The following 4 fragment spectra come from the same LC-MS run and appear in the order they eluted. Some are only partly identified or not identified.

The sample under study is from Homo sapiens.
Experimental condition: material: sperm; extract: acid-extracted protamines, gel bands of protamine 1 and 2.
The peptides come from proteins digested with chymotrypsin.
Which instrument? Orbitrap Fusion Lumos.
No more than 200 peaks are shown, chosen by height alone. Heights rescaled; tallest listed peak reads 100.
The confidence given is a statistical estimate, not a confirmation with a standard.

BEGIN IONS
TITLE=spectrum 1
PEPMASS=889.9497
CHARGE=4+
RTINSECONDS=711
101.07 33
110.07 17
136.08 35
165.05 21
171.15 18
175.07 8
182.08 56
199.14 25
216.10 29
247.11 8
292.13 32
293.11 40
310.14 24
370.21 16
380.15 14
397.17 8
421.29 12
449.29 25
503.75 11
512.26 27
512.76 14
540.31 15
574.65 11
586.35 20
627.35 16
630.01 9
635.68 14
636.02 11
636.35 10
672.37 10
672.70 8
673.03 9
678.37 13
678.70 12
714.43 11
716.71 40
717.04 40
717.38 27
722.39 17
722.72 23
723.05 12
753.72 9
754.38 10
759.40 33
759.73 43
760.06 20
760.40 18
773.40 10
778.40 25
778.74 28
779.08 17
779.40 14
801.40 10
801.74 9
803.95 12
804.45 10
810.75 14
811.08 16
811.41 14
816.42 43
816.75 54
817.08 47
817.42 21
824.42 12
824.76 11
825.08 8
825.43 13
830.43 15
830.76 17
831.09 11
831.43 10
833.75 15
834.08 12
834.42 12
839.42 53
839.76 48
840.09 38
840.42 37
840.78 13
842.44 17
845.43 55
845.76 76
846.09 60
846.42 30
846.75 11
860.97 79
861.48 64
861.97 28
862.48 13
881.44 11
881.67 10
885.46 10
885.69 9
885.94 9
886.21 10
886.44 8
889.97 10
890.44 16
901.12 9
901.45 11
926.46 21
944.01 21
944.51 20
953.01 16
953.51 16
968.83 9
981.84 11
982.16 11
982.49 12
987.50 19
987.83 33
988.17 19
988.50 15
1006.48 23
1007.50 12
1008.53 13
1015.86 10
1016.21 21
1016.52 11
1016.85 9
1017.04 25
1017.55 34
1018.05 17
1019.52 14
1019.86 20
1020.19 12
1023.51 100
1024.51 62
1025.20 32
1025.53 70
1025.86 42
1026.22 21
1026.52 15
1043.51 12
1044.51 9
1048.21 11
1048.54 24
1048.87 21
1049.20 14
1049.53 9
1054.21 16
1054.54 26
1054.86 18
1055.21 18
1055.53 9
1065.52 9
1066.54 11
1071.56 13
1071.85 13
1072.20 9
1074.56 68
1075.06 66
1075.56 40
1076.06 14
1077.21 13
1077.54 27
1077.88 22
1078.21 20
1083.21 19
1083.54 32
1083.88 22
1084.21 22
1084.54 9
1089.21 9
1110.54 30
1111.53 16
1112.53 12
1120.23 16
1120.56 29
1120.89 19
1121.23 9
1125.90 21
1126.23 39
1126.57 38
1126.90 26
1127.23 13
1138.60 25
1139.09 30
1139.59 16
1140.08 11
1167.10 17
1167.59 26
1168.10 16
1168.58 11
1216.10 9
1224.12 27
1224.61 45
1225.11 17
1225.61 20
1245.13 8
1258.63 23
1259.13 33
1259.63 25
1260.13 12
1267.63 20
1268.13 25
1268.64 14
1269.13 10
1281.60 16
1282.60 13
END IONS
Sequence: VVIHHKGGKAHRGTQNPSQDQGNSPSGKGISSQY [very high, 99%]
Fragment annotation: 101.07 = immonium Q | 110.07 = immonium H | 136.08 = immonium Y | 171.15 = a2 | 175.07 = int SS | 182.08 = y1 | 199.14 = b2 | 216.10 = int SQ | 292.13 = y2-H2O | 293.11 = y2-NH3 | 310.14 = y2 | 370.21 = int PSGK | 380.15 = y3-NH3 | 397.17 = y3 | 421.29 = a4 | 449.29 = b4 | 503.75 = y10-NH3^2 | 512.26 = y10^2 | 512.76 = y10^2 13C | 540.31 = int PSGKGI | 586.35 = b5 | 635.68 = b18^3 | 636.02 = b18^3 13C | 636.35 = b18^3 13C2 | 678.37 = b19^3 | 678.70 = b19^3 13C | 716.71 = b20^3 | 717.04 = b20^3 13C | 717.38 = b20^3 13C2 | 759.40 = b21^3 | 759.73 = b21^3 13C | 760.06 = b21^3 13C2 | 760.40 = b21^3 13C3 | 778.40 = b22^3 | 778.74 = b22^3 13C | 779.08 = b22^3 13C2 | 779.40 = b22^3 13C3 | 803.95 = b15^2 | 804.45 = b15^2 13C | 816.42 = b23^3 | 816.75 = b23^3 13C | 817.08 = b23^3 13C2 | 817.42 = b23^3 13C3 | 839.42 = y8 | 840.42 = y8 13C | 845.43 = b24^3 | 845.76 = b24^3 13C | 846.09 = b24^3 13C2 | 846.42 = b24^3 13C3 | 860.97 = b16^2 | 861.48 = b16^2 13C | 861.97 = b16^2 13C2 | 862.48 = b16^2 13C3 | 885.46 = precursor-H2O^4 | 885.69 = precursor-NH3^4 | 926.46 = y9 | 944.01 = b18-H2O^2 | 944.51 = b18-H2O^2 13C | 953.01 = b18^2 | 953.51 = b18^2 13C | 987.50 = b29^3 | 987.83 = b29^3 13C | 988.17 = b29^3 13C2 | 988.50 = b29^3 13C3 | 1006.48 = y10-NH3 | 1007.50 = y10-NH3 13C | 1008.53 = b19-NH3^2 | 1017.04 = b19^2 | 1017.55 = b19^2 13C | 1018.05 = b19^2 13C2 | 1023.51 = y10 | 1024.51 = y10 13C | 1025.20 = b30^3 | 1054.21 = b31^3 | 1054.54 = b31^3 13C | 1074.56 = b20^2 | 1075.06 = b20^2 13C | 1075.56 = b20^2 13C2 | 1076.06 = b20^2 13C3 | 1083.21 = b32^3 | 1083.54 = b32^3 13C | 1083.88 = b32^3 13C2 | 1084.21 = b32^3 13C3 | 1110.54 = y11 | 1111.53 = y11 13C | 1120.23 = y32^3 | 1120.56 = y32^3 13C | 1120.89 = y32^3 13C2 | 1121.23 = y32^3 13C3 | 1125.90 = b33^3 | 1126.23 = b33^3 13C | 1126.57 = b33^3 13C2 | 1126.90 = b33^3 13C3 | 1138.60 = b21^2 | 1139.09 = b21^2 13C | 1139.59 = b21^2 13C2 | 1140.08 = b21^2 13C3 | 1167.10 = b22^2 | 1224.12 = b23^2 | 1258.63 = b24-H2O^2 | 1259.13 = b24-H2O^2 13C | 1259.63 = b24-H2O^2 13C2 | 1260.13 = b24-H2O^2 13C3 | 1267.63 = b24^2 | 1268.13 = b24^2 13C | 1268.64 = b24^2 13C2 | 1269.13 = b24^2 13C3 | 1281.60 = y13 | 1282.60 = y13 13C

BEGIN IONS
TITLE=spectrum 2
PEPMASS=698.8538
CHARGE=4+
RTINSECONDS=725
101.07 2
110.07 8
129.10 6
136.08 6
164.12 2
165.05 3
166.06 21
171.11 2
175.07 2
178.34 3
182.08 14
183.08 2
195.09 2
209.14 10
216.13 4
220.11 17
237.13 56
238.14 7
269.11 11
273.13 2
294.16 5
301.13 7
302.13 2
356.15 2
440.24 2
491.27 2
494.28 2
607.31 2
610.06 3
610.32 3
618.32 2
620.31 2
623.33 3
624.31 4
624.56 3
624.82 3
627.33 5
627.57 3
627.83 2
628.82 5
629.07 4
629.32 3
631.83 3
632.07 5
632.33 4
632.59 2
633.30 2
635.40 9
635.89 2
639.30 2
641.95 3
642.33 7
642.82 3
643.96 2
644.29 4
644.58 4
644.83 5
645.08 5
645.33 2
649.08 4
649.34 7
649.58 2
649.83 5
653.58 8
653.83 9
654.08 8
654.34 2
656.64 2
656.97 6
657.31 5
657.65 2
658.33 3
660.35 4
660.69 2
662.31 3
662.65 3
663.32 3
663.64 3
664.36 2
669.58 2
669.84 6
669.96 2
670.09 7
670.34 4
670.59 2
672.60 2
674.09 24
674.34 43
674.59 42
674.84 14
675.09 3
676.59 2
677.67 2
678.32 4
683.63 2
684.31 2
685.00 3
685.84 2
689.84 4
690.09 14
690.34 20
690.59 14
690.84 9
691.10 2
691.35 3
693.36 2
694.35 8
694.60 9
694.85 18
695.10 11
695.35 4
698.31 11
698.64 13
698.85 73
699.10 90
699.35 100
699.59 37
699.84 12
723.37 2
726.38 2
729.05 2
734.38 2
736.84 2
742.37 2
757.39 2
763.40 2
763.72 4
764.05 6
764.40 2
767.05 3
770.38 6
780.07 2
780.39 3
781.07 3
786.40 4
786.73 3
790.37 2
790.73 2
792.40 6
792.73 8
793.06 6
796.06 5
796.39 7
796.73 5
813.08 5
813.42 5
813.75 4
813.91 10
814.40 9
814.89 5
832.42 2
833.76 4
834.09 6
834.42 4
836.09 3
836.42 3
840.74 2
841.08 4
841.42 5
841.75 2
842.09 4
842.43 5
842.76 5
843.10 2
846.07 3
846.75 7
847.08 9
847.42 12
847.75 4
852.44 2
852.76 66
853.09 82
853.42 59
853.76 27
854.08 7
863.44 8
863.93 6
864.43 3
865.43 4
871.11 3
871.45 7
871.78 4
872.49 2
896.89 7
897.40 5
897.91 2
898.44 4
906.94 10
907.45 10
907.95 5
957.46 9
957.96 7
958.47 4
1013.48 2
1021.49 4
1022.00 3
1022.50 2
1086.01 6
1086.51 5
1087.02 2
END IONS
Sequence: VHGLSKEQTSVSGAQKGRKQ[Deamidated]GGSQSSY [low, 45%]; alternatively VHGLSKEQTSVSGAQKGRKQGGSQ[Deamidated]SSY [low, 40%]; alternatively VHGLSKEQTSVSGAQ[Deamidated]KGRKQGGSQSSY [very low, 10%]
Same sequence; the site is what is uncertain.
Fragment annotation, assuming the first: 101.07 = immonium Q | 110.07 = immonium H | 136.08 = immonium Y | 182.08 = y1 | 183.08 = y1 13C | 209.14 = a2 | 237.13 = b2 | 238.14 = b2 13C | 269.11 = y2 | 294.16 = b3 | 356.15 = y3 | 440.24 = b8^2 | 494.28 = b5 | 618.32 = b12-H2O^2 | 627.33 = b12^2 | 627.83 = b12^2 13C | 642.33 = y12^2 | 660.35 = b19^3 | 660.69 = b19^3 13C | 674.09 = y26^4 | 674.34 = y26^4 13C | 674.59 = y26^4 13C2 | 674.84 = y26^4 13C3 | 694.35 = precursor-H2O^4 | 694.60 = precursor-NH3^4 | 698.85 = precursor^4 | 699.10 = precursor^4 13C | 699.35 = precursor^4 13C2 | 734.38 = b7-NH3 | 767.05 = y22^3 | 770.38 = y15^2 | 796.06 = y23^3 | 796.39 = y23^3 13C | 796.73 = y23^3 13C2 | 813.08 = b24^3 | 813.91 = y16^2 | 814.40 = y16^2 13C | 833.76 = y24^3 | 834.09 = y24^3 13C | 834.42 = y24^3 13C2 | 852.76 = y25^3 | 853.09 = y25^3 13C | 853.42 = y25^3 13C2 | 853.76 = y25^3 13C3 | 863.44 = y17^2 | 871.11 = b26^3 | 898.44 = y26^3 | 906.94 = y18^2 | 907.45 = y18^2 13C | 907.95 = y18^2 13C2 | 957.46 = y19^2 | 957.96 = y19^2 13C | 958.47 = y19^2 13C2 | 1021.49 = y20^2 | 1022.00 = y20^2 13C | 1022.50 = y20^2 13C2 | 1086.01 = y21^2 | 1086.51 = y21^2 13C | 1087.02 = y21^2 13C2

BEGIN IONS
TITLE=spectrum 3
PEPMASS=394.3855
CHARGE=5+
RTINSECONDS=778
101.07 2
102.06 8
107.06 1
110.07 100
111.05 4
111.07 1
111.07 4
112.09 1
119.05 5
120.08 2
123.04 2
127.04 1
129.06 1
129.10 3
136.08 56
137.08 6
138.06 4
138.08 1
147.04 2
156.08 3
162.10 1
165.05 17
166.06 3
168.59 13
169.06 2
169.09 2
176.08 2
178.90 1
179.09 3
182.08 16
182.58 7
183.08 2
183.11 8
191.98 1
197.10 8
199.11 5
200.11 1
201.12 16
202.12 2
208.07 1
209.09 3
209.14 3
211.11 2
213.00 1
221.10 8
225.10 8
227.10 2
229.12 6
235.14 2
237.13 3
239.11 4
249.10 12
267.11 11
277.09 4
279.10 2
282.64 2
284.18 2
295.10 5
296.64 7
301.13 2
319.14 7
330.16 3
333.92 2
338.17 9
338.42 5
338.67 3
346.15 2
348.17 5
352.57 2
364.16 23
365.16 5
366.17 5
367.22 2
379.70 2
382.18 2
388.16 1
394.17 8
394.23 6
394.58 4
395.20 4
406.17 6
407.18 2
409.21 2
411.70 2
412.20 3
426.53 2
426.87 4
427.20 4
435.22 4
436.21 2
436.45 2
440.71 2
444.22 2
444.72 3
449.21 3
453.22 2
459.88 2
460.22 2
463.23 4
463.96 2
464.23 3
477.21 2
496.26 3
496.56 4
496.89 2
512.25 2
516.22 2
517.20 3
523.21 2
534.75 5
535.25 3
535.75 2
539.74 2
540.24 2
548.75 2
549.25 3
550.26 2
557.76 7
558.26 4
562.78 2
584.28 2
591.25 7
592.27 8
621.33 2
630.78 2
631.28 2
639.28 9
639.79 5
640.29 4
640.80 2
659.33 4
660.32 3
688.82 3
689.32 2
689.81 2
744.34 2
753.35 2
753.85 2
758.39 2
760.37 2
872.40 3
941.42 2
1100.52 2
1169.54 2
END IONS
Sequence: PEHVEVYERTHGQSHY [very high, 99%]
Fragment annotation: 101.07 = immonium Q | 102.06 = immonium E | 110.07 = immonium H | 111.07 = immonium H 13C | 112.09 = immonium R-NH3 | 136.08 = immonium Y | 137.08 = immonium Y 13C | 182.08 = y1 | 183.08 = y1 13C | 197.10 = int SH-CO | 199.11 = a2 | 200.11 = a2 13C | 201.12 = int VE-CO | 202.12 = int VE-CO 13C | 209.09 = b2-H2O | 209.14 = int HV-CO | 211.11 = int VE-H2O | 221.10 = int TH-H2O | 225.10 = int SH | 227.10 = b2 | 229.12 = int VE | 237.13 = int HV | 239.11 = int TH | 249.10 = int EH-H2O | 267.11 = int EH | 296.64 = b5^2 | 301.13 = y2-H2O | 319.14 = y2 | 346.15 = b3-H2O | 348.17 = int EHV-H2O | 364.16 = b3 | 365.16 = b3 13C | 366.17 = int EHV | 388.16 = y3-H2O | 406.17 = y3 | 407.18 = y3 13C | 426.53 = y10^3 | 449.21 = int YER | 459.88 = b11^3 | 463.23 = b4 | 464.23 = b4 13C | 516.22 = y4-H2O | 517.20 = y4-NH3 | 548.75 = y9-H2O^2 | 549.25 = y9-H2O^2 13C | 550.26 = int YERT | 557.76 = y9^2 | 558.26 = y9^2 13C | 591.25 = y5 | 592.27 = b5 | 630.78 = y10-NH3^2 | 631.28 = y10-NH3^2 13C | 639.28 = y10^2 | 639.79 = y10^2 13C | 640.29 = y10^2 13C2 | 640.80 = y10^2 13C3 | 688.82 = y11^2 | 689.32 = y11^2 13C | 744.34 = y12-H2O^2 | 753.35 = y12^2 | 753.85 = y12^2 13C

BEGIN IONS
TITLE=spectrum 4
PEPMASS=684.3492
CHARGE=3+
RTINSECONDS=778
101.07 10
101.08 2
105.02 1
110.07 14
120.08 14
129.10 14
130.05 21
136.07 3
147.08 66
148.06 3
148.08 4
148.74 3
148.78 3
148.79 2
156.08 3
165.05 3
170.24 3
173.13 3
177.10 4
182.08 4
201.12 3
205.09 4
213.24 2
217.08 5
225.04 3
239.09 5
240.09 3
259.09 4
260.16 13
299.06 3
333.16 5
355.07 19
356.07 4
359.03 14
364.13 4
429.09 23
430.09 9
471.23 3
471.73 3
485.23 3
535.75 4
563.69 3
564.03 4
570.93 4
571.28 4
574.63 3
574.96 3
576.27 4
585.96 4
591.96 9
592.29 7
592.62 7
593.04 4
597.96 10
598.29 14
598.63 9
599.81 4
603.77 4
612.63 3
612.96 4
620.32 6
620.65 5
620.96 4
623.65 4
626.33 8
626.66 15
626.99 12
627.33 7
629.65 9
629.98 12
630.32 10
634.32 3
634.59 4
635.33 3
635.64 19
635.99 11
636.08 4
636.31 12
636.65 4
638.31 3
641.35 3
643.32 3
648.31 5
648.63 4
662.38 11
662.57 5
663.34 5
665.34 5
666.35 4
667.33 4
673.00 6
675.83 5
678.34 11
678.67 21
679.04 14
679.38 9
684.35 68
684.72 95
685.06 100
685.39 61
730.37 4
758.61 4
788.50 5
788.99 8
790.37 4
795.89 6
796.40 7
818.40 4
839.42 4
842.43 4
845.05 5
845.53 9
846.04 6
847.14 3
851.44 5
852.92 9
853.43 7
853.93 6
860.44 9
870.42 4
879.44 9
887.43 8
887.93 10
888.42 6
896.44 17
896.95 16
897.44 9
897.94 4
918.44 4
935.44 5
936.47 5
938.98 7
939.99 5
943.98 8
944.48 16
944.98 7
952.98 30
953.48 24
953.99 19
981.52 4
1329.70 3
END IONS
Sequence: FGQKDQQHTKSKGSFSIQ [very high, 99%]
Fragment annotation: 101.07 = immonium Q | 110.07 = immonium H | 120.08 = immonium F | 130.05 = y1-NH3 | 147.08 = y1 | 148.08 = y1 13C | 177.10 = a2 | 205.09 = b2 | 260.16 = y2 | 333.16 = b3 | 485.23 = b8^2 | 535.75 = b9^2 | 576.27 = b5 | 599.81 = b10^2 | 634.32 = b11-H2O^2 | 638.31 = y6 | 643.32 = b11^2 | 665.34 = y12-H2O^2 | 678.34 = precursor-H2O^3 | 678.67 = precursor-NH3^3 | 684.35 = precursor^3 | 795.89 = y14^2 | 796.40 = y14^2 13C | 851.44 = y15-NH3^2 | 852.92 = b15^2 | 853.43 = b15^2 13C | 853.93 = b15^2 13C2 | 887.43 = b16-H2O^2 | 887.93 = b16-NH3^2 | 896.44 = b16^2 | 896.95 = b16^2 13C | 897.44 = b16^2 13C2 | 897.94 = b16^2 13C3 | 943.98 = b17-H2O^2 | 944.48 = b17-NH3^2 | 944.98 = b17-NH3^2 13C | 952.98 = b17^2 | 953.48 = b17^2 13C | 981.52 = y9 | 1329.70 = y12-H2O